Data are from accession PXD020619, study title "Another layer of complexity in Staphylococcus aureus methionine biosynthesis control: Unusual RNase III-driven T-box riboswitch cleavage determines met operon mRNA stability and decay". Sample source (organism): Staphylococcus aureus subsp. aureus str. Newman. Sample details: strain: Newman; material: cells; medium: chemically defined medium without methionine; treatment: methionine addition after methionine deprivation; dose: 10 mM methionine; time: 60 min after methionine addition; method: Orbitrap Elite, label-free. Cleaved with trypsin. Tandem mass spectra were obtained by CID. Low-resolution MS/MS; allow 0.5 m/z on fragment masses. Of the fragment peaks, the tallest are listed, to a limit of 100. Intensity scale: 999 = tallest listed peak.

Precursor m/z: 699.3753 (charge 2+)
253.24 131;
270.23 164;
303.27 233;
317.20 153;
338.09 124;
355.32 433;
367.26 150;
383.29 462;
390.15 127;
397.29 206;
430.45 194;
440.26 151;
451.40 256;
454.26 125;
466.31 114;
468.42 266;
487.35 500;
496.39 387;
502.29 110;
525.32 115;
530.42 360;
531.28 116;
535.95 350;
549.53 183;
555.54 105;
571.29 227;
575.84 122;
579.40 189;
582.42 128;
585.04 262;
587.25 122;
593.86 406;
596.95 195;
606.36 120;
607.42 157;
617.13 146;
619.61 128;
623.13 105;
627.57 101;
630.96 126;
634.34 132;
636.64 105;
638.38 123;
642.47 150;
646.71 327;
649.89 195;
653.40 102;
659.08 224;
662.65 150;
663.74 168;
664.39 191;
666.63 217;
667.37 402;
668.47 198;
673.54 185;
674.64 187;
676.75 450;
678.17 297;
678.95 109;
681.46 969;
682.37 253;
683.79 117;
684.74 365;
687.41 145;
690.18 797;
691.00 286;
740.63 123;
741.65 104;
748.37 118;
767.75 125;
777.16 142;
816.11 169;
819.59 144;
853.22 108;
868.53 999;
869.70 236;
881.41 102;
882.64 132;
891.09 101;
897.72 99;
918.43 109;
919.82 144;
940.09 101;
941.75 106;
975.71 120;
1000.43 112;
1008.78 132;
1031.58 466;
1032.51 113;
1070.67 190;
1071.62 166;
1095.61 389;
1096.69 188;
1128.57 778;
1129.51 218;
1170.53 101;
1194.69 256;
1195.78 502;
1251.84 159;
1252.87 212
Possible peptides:
#1 IRPVISSDYYGK: almost certain
Elemental formula: C64H100N16O19; Precursor mass error: +0.7 ppm; Share of listed intensity explained: 23%; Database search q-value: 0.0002; From protein: DNA-directed RNA polymerase subunit omega (rpoZ, P66725); Residues: 60-71
Matched peaks: 253.24 b2-NH3 | 270.23 b2 | 367.26 y3 or b3 | 466.31 b4 | 530.42 y4 | 531.28 y4 isotope | 579.40 b5 | 690.18 parent-H2O++ | 868.53 b8 | 869.70 b8 isotope | 1031.58 y9 | 1032.51 y9 isotope | 1128.57 y10 | 1129.51 y10 isotope | 1194.69 b10